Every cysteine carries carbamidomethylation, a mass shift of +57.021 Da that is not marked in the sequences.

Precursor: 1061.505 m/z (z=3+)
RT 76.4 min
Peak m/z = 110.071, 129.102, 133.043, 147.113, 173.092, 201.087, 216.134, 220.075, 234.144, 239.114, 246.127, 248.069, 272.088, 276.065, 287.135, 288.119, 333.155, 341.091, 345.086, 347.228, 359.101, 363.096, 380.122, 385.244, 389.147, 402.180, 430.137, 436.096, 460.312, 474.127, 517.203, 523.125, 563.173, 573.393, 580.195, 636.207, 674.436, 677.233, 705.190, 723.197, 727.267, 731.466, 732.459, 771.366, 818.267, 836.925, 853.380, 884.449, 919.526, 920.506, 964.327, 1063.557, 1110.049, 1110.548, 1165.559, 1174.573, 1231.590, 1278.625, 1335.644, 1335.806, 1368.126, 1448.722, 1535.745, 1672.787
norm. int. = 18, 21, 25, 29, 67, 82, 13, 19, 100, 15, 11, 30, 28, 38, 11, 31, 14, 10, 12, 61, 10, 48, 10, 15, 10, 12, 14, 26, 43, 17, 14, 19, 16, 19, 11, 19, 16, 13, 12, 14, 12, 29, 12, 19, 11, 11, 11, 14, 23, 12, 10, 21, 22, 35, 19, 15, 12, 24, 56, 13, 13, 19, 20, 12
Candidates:
1. AESCDCLQGFQLTHSLGGGTGSGMGTLLLSK, 0.45
2. AESCDCLQGFQLTHSLGGGTGSGMGTLLISK, 0.45
Neutral mass: 3181.493 Da
Matched peaks (top candidate): 110.071 [imm H] | 129.102 [y1-H2O] | 133.043 [imm C(cam)] | 147.113 [y1] | 173.092 [a2] | 201.087 [b2] | 216.134 [y2-H2O] | 220.075 [int(SC-CO)] | 234.144 [y2] | 239.114 [int(TH)] | 248.069 [int(SC)] | 276.065 [int(CD)] | 288.119 [b3] | 333.155 [int(QGF)] | 345.086 [int(SCD-H2O)] | 347.228 [y3] | 363.096 [int(SCD)] | 385.244 [int(GTLL)] | 389.147 [int(DCL)] | 402.180 [int(CLQ)] | 430.137 [b4-H2O] | 436.096 [int(CDC)] | 460.312 [y4] | 517.203 [int(DCLQ)] | 523.125 [int(SCDC)] | 563.173 [b5] | 573.393 [y5] | 674.436 [y6] | 705.190 [b6-H2O] | 723.197 [b6] | 731.466 [y7] | 836.925 [y18²⁺] | 919.526 [y9]

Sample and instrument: Species sampled: Homo sapiens. Recorded for this sample: clinical group: histologically normal; time: adult; material: ovary; extract: basic reversed-phase peptide fractionation; method: basic reversed-phase fractionation, LTQ Orbitrap Elite; fraction: 23. The fragmentation method was HCD.